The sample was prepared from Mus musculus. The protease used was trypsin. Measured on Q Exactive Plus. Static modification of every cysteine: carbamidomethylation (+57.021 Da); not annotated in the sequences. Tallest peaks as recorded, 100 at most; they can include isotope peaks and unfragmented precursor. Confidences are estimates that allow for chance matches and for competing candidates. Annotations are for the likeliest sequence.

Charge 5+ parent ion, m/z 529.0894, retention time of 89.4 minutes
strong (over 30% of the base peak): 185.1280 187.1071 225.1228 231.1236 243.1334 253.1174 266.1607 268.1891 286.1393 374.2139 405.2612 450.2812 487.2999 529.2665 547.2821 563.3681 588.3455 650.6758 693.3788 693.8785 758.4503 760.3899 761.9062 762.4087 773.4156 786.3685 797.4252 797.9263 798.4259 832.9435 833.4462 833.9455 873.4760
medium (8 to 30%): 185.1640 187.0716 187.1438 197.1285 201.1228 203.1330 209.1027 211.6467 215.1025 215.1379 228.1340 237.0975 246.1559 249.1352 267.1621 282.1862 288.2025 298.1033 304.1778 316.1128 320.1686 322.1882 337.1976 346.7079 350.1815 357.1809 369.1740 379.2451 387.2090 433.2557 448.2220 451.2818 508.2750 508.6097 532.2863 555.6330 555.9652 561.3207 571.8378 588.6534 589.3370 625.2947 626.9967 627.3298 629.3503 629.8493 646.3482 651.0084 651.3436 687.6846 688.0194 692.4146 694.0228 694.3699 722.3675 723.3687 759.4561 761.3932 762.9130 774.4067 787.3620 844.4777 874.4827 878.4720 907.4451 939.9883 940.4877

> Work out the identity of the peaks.
y2 +AR at 246.1559 | y3 +Q at 374.2139 | y4 +I at 487.2999 | y5 +T at 588.3455 | y7 +GI at 758.4503 | y8 +D at 873.4760 | y10^2 +RI at 571.8378 | y11^2 +D at 629.3503 | y12^2 +Q at 693.3788 | y13^2 +H at 761.9062 | y13^3 at 508.2750 | y14^2 +A at 797.4252 | y15^2 +A at 832.9435 | y15^3 at 555.6330 | y16^3 +V at 588.6534 | y17^2 +D at 939.9883 | y17^3 at 626.9967 | y18^3 +A at 650.6758 | b2 +KH at 266.1607 | b3 +A at 337.1976 | b4 +L at 450.2812 | b5 +L at 563.3681 | b5^2 at 282.1862 | b6 +E at 692.4146 | b6^2 at 346.7079 | b8 +AD at 878.4720 | b2-NH3 at 249.1352 | b3-NH3 at 320.1686 | b4-NH3 at 433.2557 | internal AL at 185.1280 | internal AD at 187.0716 | internal DV-CO at 187.1071 | internal IT-CO at 187.1438 | internal IT-H2O at 197.1285 | internal HA at 209.1027 | internal DV at 215.1025 | internal IT at 215.1379 | internal LE-H2O at 225.1228 | internal LE at 243.1334 | internal ADV at 286.1393 | internal EAD-H2O at 298.1033 | internal EAD at 316.1128 | internal HAL at 322.1882 | b2 13C at 267.1621 | b4 13C at 451.2818 | y13^3 13C at 508.6097 | y15^3 13C at 555.9652 | y17^3 13C at 627.3298 | y11^2 13C at 629.8493 | y18^3 13C at 651.0084 | y18^3 13C2 at 651.3436 | y12^2 13C at 693.8785 | y7 13C at 759.4561 | y13^2 13C at 762.4087 | y13^2 13C2 at 762.9130 | y14^2 13C at 797.9263 | y14^2 13C2 at 798.4259 | y15^2 13C at 833.4462 | y15^2 13C2 at 833.9455 | y8 13C at 874.4827 | y17^2 13C at 940.4877

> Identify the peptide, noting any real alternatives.
KHALLEADVAAHQDRIDGITIQAR - 0.99

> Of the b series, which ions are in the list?
b2, b3, b4, b5, b6 and b8.

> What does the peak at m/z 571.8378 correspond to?
m/z 571.8378: y10^2, the last 10 residues (RIDGITIQAR), charge 2+.

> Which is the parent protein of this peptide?
Spectrin alpha chain, non-erythrocytic 1 (Sptan1, P16546), residues 719 to 742.